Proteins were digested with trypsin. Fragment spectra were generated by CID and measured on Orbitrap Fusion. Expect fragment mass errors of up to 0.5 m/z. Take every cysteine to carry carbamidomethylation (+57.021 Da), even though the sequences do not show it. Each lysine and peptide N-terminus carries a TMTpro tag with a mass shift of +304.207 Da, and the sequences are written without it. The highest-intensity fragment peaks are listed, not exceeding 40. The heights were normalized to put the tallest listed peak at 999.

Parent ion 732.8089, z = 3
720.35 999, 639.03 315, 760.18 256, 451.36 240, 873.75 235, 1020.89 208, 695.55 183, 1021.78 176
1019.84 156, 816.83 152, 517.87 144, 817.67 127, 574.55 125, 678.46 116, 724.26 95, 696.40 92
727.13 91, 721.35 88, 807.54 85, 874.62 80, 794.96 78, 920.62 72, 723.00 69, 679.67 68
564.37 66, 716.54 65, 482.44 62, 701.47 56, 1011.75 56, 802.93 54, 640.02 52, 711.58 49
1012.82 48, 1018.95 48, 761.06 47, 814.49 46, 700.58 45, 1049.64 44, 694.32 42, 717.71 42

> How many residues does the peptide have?
Its length is 11 residues.

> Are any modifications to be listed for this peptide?
No, none to report.

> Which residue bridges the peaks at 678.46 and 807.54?
The peaks are 129.08 apart, matching glutamate (E) with residue mass 129.04.

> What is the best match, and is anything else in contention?
KILAIELENLK, 99%

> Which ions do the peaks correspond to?
451.36 is y(1)+; 482.44 is b(3)++; 517.87 is b(4)++; 564.37 is y(2)+; 574.55 is b(5)++; 639.03 is b(6)++; 678.46 is y(3)+; 695.55 is b(7)++; 727.13 is precursor-H2O+++; 760.18 is b(8)++; 807.54 is y(4)+; 873.75 is b(10)++; 920.62 is y(5)+; 1049.64 is y(6)+

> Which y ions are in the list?
y1, y2, y3, y4, y5 and y6.

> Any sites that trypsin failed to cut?
Yes, 1: after K1.

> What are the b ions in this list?
b3, b4, b5, b6, b7, b8 and b10.